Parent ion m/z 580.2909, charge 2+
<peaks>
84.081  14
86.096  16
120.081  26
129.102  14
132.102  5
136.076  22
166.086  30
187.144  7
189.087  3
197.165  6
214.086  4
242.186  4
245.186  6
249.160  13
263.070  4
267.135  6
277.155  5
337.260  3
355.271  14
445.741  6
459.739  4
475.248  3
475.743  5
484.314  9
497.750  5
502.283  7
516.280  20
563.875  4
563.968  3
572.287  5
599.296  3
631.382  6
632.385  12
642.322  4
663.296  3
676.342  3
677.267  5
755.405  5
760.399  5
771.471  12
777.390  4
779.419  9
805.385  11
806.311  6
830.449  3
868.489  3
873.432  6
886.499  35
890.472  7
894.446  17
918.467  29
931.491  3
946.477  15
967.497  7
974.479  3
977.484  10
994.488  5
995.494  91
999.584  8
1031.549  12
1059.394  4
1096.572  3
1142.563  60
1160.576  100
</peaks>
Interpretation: KLIEFM[Oxidation]DTF - 0.99
PTMs: oxidation on M6
Molecular formula: C54H82N10O16S
Monoisotopic mass: 1158.5631 Da
Mass error: +3.6 ppm
Explained intensity: 18%
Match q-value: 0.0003
Source protein: Very long chain fatty acid elongase 5 (ELOVL5, Q9NYP7)
Position in protein: 120-128
Protein's organism: Homo sapiens
Observed mass: 1158.567 Da
Order not shown by the fragments: K1-L2, M6-D7
What each peak is: imm K-NH3 at 84.081 | imm L/I at 86.096 | imm F at 120.081 | y1 at 166.086 | b2 at 242.186 | y2 at 267.135 | b3-H2O at 337.260 | b3 at 355.271 | b4 at 484.314 | b8²⁺ at 497.750 | b5 at 631.382 | b8 at 994.488

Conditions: In terms of species, the sample is from Homo sapiens. The sample: run type: fraction series; strain: SK-N-MC expressing HLA-A*02:01; material: cells; health: Ewing sarcoma; treatment: untreated; extract: HLA class I peptides (bb7.2 immunoprecipitation); fraction: 7. No digest: the peptides were measured without adding a protease. Acquisition was done on Orbitrap Fusion.